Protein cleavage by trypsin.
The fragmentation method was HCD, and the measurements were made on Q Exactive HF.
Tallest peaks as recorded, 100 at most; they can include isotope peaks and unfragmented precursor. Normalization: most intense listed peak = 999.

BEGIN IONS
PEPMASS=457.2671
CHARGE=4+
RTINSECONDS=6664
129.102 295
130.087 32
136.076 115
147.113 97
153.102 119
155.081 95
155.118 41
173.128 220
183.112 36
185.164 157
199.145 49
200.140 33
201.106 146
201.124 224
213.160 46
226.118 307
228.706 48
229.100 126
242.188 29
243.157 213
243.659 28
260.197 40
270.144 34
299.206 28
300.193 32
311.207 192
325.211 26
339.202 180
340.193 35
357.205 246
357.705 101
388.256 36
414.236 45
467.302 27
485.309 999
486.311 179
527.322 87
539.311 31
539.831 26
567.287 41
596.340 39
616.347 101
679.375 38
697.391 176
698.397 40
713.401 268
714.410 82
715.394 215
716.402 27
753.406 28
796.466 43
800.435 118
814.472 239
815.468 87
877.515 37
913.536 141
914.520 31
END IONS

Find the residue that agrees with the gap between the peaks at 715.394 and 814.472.
The gap is 99.078, which matches valine (V), residue mass 99.068.

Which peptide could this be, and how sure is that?
  AKVDLSTVVLSPMPGAIK (prob. 0.99)

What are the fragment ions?
147.113 (y1), 260.197 (y2), 388.256 (y4), 485.309 (y5), 243.157 (y5²⁺), 616.347 (y6), 713.401 (y7), 357.205 (y7²⁺), 800.435 (y8), 200.140 (b2), 299.206 (b3), 414.236 (b4), 527.322 (b5), 715.394 (b7), 814.472 (b8), 913.536 (b9), 129.102 (y1-H2O), 130.087 (y1-NH3), 242.188 (y2-H2O), 183.112 (b2-NH3), 596.340 (b6-H2O), 697.391 (b7-H2O), 796.466 (b8-H2O), 155.081 (int. PG), 173.128 (int. LS-CO), 185.164 (int. VL-CO), 199.145 (int. VV), 201.106 (int. PM-CO), 201.124 (int. LS), 213.160 (int. VL), 226.118 (int. PGA), 229.100 (int. PM), 300.193 (int. TVV), 339.202 (int. PGAI), 243.659 (y5²⁺ iso1), 357.705 (y7²⁺ iso1), 486.311 (y5 iso1), 698.397 (b7-H2O iso1), 714.410 (y7 iso1), 716.402 (b7 iso1)

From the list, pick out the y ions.
y1, y2, y4, y5, y6, y7 and y8.

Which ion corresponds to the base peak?
mz=485.309; ion=y5; description=the last 5 residues (PGAIK), charge 1+

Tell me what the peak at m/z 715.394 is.
The identity of the m/z 715.394 peak is b7: the first 7 residues (AKVDLST), charge 1+.

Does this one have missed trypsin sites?
1, C-terminal to K2.